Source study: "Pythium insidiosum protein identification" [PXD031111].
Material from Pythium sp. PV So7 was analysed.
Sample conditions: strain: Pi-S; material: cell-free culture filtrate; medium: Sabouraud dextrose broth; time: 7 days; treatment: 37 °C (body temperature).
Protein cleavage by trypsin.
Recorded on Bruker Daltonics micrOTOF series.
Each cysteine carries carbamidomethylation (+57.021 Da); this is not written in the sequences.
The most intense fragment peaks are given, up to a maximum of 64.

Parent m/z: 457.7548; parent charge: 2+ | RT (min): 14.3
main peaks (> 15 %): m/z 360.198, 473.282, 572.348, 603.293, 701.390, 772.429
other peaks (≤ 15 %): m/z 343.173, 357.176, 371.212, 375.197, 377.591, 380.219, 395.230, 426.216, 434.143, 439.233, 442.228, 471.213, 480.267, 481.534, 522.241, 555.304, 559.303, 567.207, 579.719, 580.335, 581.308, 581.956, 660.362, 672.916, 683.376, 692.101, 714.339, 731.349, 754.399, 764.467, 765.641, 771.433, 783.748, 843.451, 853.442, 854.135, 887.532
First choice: AAAEVLANR [0.99]
Modifications: none; Formula: C38H67N13O13; Precursor mass error: -3.4 ppm; Share of listed intensity explained: 66%; Protein: Glycoside hydrolase family 5 domain-containing protein (P43SY_007105, A0AAD5L964); Protein positions: 241-249; Residues the ladder does not order: A7-R9
Interpreted peaks: 343.17: y3-NH3 | 360.20: y3 | 442.23: b5 | 473.28: y4 | 555.30: b6 | 572.35: y5 | 683.38: y6-H2O | 701.39: y6 | 772.43: y7